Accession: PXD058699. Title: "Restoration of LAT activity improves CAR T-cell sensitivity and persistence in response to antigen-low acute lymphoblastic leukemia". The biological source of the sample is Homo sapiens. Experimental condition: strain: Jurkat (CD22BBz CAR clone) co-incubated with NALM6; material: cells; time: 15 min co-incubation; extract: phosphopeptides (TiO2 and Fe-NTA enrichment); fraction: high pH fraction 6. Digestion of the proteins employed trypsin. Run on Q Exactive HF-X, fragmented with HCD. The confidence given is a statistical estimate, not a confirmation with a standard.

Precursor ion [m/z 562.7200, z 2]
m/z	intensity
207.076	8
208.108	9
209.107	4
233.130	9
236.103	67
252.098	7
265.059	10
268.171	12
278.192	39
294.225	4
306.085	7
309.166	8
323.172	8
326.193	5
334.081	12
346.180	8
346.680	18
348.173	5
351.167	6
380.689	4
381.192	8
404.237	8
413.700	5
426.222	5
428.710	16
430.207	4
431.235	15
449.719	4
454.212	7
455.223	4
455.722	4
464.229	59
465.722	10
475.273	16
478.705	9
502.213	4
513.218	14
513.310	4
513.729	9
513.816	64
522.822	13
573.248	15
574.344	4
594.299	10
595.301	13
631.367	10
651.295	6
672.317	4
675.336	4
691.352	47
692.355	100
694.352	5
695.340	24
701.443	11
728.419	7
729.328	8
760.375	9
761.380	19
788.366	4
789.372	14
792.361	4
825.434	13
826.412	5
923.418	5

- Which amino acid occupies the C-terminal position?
  R = arginine.

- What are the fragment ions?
  278.192 y2 +PR[Label:13C(6)] | 502.213 y4 +GS[Phospho] | 573.248 y5 +A | 672.317 y6 +V | 413.700 y8++ +PG | 404.237 y4-H3PO4 | 475.273 y5-H3PO4 | 574.344 y6-H3PO4 | 631.367 y7-H3PO4 | 728.419 y8-H3PO4 | 454.212 b5-H3PO4 | 513.729 parent-H3PO4++

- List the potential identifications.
  1) MS[Phospho]PGVAGS[Phospho]PR[Label:13C(6)]	99%

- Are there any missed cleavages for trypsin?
  No site was missed.

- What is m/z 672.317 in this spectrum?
  m/z 672.317 is identified as y6, representing the last 6 residues (VAGSPR), charge 1+.

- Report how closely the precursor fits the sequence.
  m/z calculated: 562.7188. Resulting error: +2.2 ppm.